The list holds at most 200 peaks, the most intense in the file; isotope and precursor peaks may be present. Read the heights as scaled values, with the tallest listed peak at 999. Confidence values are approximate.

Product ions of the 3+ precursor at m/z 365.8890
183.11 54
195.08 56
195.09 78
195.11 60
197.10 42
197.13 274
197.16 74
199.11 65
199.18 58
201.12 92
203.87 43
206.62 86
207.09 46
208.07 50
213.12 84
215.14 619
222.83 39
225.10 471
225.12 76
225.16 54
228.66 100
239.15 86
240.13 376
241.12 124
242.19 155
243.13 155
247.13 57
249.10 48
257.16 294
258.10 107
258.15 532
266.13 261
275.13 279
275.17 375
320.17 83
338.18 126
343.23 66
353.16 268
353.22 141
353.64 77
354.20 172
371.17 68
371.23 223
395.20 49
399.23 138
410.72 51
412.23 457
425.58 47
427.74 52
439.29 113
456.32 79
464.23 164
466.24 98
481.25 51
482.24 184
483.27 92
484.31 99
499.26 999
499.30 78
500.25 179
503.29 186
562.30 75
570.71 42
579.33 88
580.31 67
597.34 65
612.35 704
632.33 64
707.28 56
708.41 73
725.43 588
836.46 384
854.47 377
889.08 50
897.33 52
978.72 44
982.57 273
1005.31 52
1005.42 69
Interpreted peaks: 275.17 -> y2 +QK; 412.23 -> y3 +H; 206.62 -> y3++; 499.26 -> y4 +S; 612.35 -> y5 +L; 725.43 -> y6 +L; 854.47 -> y7 +E; 427.74 -> y7++; 982.57 -> y8 +K; 242.19 -> b2 +LK; 371.23 -> b3 +E; 484.31 -> b4 +L; 257.16 -> y2-H2O; 258.15 -> y2-NH3; 395.20 -> y3-NH3; 481.25 -> y4-H2O; 482.24 -> y4-NH3; 708.41 -> y6-NH3; 836.46 -> y7-H2O; 483.27 -> y8-NH3++; 225.16 -> b2-NH3; 353.22 -> b3-H2O; 354.20 -> b3-NH3; 343.23 -> a3; 456.32 -> a4; 183.11 -> int LS-H2O; 197.10 -> int SH-CO; 201.12 -> int LS; 207.09 -> int SH-H2O; 215.14 -> int EL-CO; 225.10 -> int SH; 225.12 -> int EL-H2O; 243.13 -> int EL; 266.13 -> int HQ; 320.17 -> int LSH-H2O; 338.18 -> int LSH; 353.16 -> int SHQ; 466.24 -> int LSHQ
Potential peptides:
1. LKELLSHQK | firm, 99%
Modifications: none
Formula: C49H86N14O14
Theoretical neutral mass: 1094.6448 Da
Mass error: +0.3 ppm
Intensity explained: 70%
From protein: rRNA-processing protein EBP2 (EBP2, P36049)
Protein positions: 7-15
Precursor neutral mass: 1094.645 Da
Stretches of unproven order: Q8-K9

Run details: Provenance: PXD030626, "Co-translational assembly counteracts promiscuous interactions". Sample source (organism): Saccharomyces cerevisiae. The sample: material: affinity pull-down eluate. The enzyme used for digestion was trypsin. The data come from Orbitrap Fusion Lumos. Fragment m/z values are singly charged equivalents where a charge could be assigned, and as recorded otherwise.